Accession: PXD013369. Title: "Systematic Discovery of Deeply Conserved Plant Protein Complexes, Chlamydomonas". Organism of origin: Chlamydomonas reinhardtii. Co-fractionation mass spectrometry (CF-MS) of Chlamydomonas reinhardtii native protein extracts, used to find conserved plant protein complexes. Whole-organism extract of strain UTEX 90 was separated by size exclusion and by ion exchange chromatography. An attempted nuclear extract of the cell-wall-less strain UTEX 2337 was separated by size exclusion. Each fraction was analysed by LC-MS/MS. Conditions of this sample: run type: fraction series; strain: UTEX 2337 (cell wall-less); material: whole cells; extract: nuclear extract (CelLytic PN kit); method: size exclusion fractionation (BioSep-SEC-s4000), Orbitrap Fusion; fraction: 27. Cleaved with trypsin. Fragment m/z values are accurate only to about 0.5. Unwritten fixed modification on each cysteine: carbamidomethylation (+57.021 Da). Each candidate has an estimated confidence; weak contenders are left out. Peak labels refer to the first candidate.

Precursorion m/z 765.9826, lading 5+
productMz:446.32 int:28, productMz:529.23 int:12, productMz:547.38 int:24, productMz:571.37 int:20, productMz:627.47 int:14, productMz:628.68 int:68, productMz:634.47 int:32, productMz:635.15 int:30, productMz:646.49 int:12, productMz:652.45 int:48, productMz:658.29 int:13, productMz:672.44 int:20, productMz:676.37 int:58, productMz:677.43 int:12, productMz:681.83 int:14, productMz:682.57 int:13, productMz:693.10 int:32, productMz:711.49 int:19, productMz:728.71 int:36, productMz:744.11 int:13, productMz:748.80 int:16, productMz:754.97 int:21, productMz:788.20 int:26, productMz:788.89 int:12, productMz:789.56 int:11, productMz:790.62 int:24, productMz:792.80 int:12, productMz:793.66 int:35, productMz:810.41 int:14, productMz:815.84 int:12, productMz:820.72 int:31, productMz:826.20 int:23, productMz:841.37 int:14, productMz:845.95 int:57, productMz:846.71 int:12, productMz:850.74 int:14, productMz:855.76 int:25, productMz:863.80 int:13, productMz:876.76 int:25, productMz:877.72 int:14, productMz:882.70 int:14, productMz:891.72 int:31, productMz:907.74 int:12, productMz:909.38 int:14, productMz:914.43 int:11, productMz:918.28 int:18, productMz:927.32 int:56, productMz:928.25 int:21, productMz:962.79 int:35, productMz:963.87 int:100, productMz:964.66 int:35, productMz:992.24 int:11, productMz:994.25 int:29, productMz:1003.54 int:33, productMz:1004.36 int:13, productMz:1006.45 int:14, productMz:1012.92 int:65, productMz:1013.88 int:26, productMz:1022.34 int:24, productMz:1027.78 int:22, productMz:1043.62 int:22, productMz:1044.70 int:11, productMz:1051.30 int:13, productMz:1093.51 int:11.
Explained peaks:
963.87	y18 2+ or y27 3+
676.37	y6
728.71	b14 2+
693.10	b13 2+
634.47	b18 3+
446.32	y4
547.38	y5
1022.34	b20 2+
810.41	b7
658.29	y6-H2O or b19 3+
677.43	y6 13C
907.74	b17 2+
789.56	y7
Best match: HLVIPHLGASTEEAEDNSAAM[Oxidation]AADTVKDFLETGTIR [0.90]
PTMs: oxidation on M21; Error: +6.2 ppm; Explained intensity: 25%; Cleavages seen: 10 of 35; Protein: Phosphoglycerate dehydrogenase (CHLRE_07g344550v5, A0A2K3DKU5); Measured neutral mass: 3824.877 Da